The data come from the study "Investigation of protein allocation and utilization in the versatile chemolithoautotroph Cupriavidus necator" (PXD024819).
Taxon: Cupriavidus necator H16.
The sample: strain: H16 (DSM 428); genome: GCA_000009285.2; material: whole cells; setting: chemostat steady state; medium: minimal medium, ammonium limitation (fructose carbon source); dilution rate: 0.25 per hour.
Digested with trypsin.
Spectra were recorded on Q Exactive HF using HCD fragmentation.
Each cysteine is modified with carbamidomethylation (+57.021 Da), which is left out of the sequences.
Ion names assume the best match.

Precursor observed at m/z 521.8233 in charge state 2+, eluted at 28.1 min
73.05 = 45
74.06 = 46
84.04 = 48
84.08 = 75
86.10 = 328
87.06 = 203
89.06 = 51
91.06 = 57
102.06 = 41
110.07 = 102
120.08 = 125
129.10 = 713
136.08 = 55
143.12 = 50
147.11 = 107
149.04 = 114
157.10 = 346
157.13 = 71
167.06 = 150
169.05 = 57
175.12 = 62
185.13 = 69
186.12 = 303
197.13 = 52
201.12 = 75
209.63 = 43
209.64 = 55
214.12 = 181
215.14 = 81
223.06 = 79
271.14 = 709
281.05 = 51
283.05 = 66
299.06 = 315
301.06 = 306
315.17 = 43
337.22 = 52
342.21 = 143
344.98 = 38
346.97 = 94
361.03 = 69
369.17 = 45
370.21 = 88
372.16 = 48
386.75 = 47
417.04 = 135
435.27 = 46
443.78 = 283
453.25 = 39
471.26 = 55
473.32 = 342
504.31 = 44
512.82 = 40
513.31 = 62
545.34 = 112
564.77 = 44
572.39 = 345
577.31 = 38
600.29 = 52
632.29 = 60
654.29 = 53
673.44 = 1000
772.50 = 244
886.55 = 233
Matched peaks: 673.44 [y6], 129.10 [a2], 271.14 [b3], 157.10 [b2], 572.39 [y5], 473.32 [y4], 86.10 [imm. L/I], 186.12 [internal VN-CO], 443.78 [y8++], 772.50 [y7], 886.55 [y8], 87.06 [imm. N], 214.12 [internal VN], 342.21 [a4], 147.11 [y1], 370.21 [b4], 84.08 [imm. K-NH3], 201.12 [internal VT], 513.31 [parent-NH3++], 471.26 [b5], 337.22 [y6++], 386.75 [y7++], 435.27 [y8-NH3++], 74.06 [imm. T], 315.17 [internal NVT], 512.82 [parent-H2O++], 453.25 [b5-H2O]
Peptide call: GVNVTVGLRK 99%
Mods: none | Monoisotopic mass: 1041.6295 Da | Precursor error: +2.5 ppm | Share of listed intensity explained: 67% | Cleavages seen: 6 of 9 | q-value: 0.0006 | Observed mass: 1041.632 Da | Termini: one end was not made by the enzyme | Stretches of unproven order: G1-V2, G7-R9